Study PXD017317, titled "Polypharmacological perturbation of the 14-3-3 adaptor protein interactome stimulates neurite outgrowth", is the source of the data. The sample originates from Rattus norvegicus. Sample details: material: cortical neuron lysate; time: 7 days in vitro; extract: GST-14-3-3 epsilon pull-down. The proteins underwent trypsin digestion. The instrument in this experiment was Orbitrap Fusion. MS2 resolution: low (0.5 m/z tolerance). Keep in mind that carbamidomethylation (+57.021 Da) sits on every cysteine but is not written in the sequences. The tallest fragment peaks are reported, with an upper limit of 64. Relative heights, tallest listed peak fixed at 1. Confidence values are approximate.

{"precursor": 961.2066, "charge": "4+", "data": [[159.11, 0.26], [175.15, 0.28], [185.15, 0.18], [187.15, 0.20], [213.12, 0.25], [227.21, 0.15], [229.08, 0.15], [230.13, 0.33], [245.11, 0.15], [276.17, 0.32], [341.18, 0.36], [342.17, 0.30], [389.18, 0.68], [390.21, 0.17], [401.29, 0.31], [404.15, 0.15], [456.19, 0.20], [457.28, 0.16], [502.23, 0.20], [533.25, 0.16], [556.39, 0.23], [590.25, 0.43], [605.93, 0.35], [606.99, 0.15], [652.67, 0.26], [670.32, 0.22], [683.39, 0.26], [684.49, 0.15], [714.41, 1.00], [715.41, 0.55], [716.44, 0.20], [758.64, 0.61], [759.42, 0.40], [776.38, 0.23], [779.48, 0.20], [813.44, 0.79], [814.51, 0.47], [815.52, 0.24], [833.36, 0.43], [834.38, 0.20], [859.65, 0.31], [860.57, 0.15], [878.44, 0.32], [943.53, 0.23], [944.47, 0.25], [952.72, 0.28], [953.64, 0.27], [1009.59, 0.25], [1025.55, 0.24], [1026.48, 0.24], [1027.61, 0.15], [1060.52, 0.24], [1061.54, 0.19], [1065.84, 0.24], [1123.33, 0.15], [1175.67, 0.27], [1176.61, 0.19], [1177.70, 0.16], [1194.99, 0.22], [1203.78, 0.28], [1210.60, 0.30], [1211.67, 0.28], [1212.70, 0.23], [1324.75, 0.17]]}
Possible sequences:
1) IMRPTDVPDQGLLCDLLWSDPDKDVQGWGENDR at M+1 [80%]
2) IMRPTDVPDQGLLCDLLWSDPDKDVQ[Deamidated]GWGENDR [5%]
3) something else [15%]
The extra dalton could be deamidation or an isotope peak.
From protein: Serine/threonine-protein phosphatase PP1-alpha catalytic subunit (Ppp1ca, P62138) | Residues: 189-221 | Taxon: Rattus norvegicus
Fragment matches (first sequence): 159.11 [imm(W)], 175.15 [y1], 227.21 [b2-18], 245.11 [b2], 401.29 [b3], 404.15 [y3], 533.25 [y4], 590.25 [y5], 605.93 [b11^2], 714.41 [b6], 715.41 [b6 iso1], 758.64 [y13^2], 776.38 [y6], 813.44 [b7], 814.51 [b7 iso1], 833.36 [y7], 834.38 [y7 iso1], 859.65 [y15^2], 952.72 [y16^2], 1025.55 [b9], 1060.52 [y9], 1061.54 [y9 iso1], 1065.84 [y18^2], 1123.33 [y19^2], 1175.67 [y10], 1176.61 [y10 iso1], 1210.60 [b11], 1211.67 [b11 iso1], 1324.75 [b23-18^2]